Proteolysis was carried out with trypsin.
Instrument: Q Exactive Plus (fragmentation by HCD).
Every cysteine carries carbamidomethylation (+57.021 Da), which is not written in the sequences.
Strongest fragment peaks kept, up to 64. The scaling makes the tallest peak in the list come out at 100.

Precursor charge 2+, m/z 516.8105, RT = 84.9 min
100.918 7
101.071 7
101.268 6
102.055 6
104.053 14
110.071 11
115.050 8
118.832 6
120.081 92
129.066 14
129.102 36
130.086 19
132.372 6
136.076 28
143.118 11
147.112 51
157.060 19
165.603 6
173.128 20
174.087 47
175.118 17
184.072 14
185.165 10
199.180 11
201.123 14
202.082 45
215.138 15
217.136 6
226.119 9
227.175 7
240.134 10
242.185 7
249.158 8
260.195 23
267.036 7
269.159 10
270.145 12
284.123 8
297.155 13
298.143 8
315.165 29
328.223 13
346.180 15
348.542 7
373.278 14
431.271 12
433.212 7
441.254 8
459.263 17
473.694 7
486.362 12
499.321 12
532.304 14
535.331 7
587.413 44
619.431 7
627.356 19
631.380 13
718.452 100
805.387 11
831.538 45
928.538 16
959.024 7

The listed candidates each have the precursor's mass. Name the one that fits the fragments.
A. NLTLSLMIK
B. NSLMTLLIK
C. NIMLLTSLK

B, i.e. NSLMTLLIK.

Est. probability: 99%
Peak annotations: 147.11 is y1 | 260.20 is y2 | 373.28 is y3 | 486.36 is y4 | 587.41 is y5 | 718.45 is y6 | 831.54 is y7 | 202.08 is b2 | 315.17 is b3 | 129.10 is y1-18 | 130.09 is y1-17 | 242.19 is y2-18 | 184.07 is b2-18 | 297.16 is b3-18 | 298.14 is b3-17 | 174.09 is a2 | 173.13 is internal-SL-28 | 199.18 is internal-LL-28 | 201.12 is internal-SL | 215.14 is internal-TL | 227.18 is internal-LL | 328.22 is internal-TLL | 346.18 is internal-LMT | 433.21 is internal-SLMT | 459.26 is internal-LMTL | 104.05 is imm(M)